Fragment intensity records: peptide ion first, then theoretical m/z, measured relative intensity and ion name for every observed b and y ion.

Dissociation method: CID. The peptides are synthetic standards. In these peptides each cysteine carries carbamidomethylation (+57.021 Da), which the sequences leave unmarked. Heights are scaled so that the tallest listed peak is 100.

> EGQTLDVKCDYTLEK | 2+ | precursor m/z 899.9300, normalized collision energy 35
276.155 7 y2
315.130 3 b3
389.239 7 y3
416.178 4 b4
436.230 1 b8^2
490.287 10 y4
516.245 1 b9^2
528.755 2 y8^2
529.262 6 b5
578.289 7 y9^2
635.803 7 y10^2
644.289 13 b6
653.350 63 y5
655.290 2 b11^2
692.345 6 y11^2
742.869 36 y12^2
743.357 36 b7
762.356 2 b13^2
768.377 12 y6
806.898 7 y13^2
826.877 8 b14^2
835.409 51 y14^2
871.452 7 b8
928.408 58 y7
1031.483 4 b9
1056.503 81 y8
1146.510 48 b10
1155.571 100 y9
1270.598 94 y10
1309.573 9 b11
1383.682 24 y11
1410.621 5 b12
1484.730 12 y12
1523.705 14 b13
1652.747 13 b14
1669.810 1 y14

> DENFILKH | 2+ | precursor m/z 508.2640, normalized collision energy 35
156.077 54 y1
245.077 36 b2
255.674 1 y4^2
284.172 18 y2
329.208 5 y5^2
359.120 35 b3
386.229 100 y6^2
397.256 37 y3
430.729 1 b7^2
450.751 96 y7^2
506.188 1 b4
510.340 27 y4
619.272 38 b5
657.408 44 y5
732.356 28 b6
771.451 45 y6
860.451 3 b7
900.494 1 y7

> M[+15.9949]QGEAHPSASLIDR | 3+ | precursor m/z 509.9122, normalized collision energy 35
175.119 5 y1
202.119 1 y3^2
276.101 16 b2
290.146 4 y2
302.177 1 y5^2
333.123 2 b3
335.634 6 b6^2
381.211 1 y7^2
384.161 1 b7^2
403.230 18 y3
427.677 4 b8^2
429.738 98 y8^2
462.165 18 b4
463.195 4 b9^2
498.267 79 y9^2
516.314 6 y4
533.202 2 b5
533.786 29 y10^2
563.253 2 b11^2
598.307 14 y11^2
603.346 9 y5
619.795 1 b12^2
626.818 100 y12^2
670.261 28 b6
674.383 10 y6
677.309 9 b13^2
690.847 11 y13^2
761.415 7 y7
767.314 1 b7
854.346 1 b8
858.468 23 y8
925.383 1 b9
995.527 1 y9
1012.415 1 b10
1066.564 1 y10
1125.499 1 b11

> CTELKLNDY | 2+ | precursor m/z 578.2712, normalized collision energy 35
182.081 17 y1
262.086 5 b2
297.108 7 y2
373.199 7 b6^2
383.211 1 y6^2
391.128 9 b3
411.151 6 y3
430.221 9 b7^2
487.734 100 b8^2
498.256 3 y8^2
504.212 9 b4
524.235 10 y4
632.307 3 b5
652.330 9 y5
745.391 7 b6
765.414 11 y6
859.434 12 b7
894.457 12 y7
974.461 29 b8
995.504 1 y8

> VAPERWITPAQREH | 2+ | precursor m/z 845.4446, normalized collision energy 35
268.166 1 b3
285.119 1 y2
397.208 10 b4
441.220 3 y3
476.254 3 y8^2
477.264 1 b8^2
553.309 17 b5
561.309 1 b10^2
569.279 5 y4
569.294 5 y9^2
625.338 3 b11^2
640.316 3 y5
647.344 52 y10^2
703.389 53 b12^2
737.369 36 y6
739.389 12 b6
760.392 21 y12^2
767.910 100 b13^2
795.910 5 y13^2
838.417 13 y7
852.473 12 b7
951.501 15 y8
953.520 24 b8
1050.573 1 b9
1121.610 11 b10
1137.580 37 y9
1249.669 8 b11
1293.681 1 y10
1405.770 1 b12
1422.724 1 y11
1519.776 1 y12
1534.812 1 b13

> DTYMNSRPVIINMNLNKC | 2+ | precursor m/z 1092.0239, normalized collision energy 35
307.143 2 y2
380.145 2 b3
421.186 8 y3
511.186 1 b4
532.745 1 b9^2
534.270 5 y4
560.286 1 y9^2
589.287 1 b10^2
625.229 1 b5
648.313 6 y5
658.347 1 y11^2
702.851 3 b12^2
712.261 2 b6
736.397 4 y12^2
768.371 7 b13^2
779.354 7 y6
825.392 7 b14^2
836.935 6 y14^2
868.362 37 b7
881.934 12 b15^2
893.397 25 y7
902.455 11 y15^2
938.956 6 b16^2
965.415 4 b8
983.987 18 y16^2
1003.003 20 b17^2
1006.481 22 y8
1034.510 100 y17^2
1064.483 42 b9
1119.565 6 y9
1177.567 47 b10
1290.651 59 b11
1315.686 15 y11
1404.694 22 b12
1471.787 3 y12
1535.734 23 b13
1558.819 3 y13
1649.777 16 b14
1672.862 3 y14
1762.861 28 b15
1803.903 1 y15
1876.904 15 b16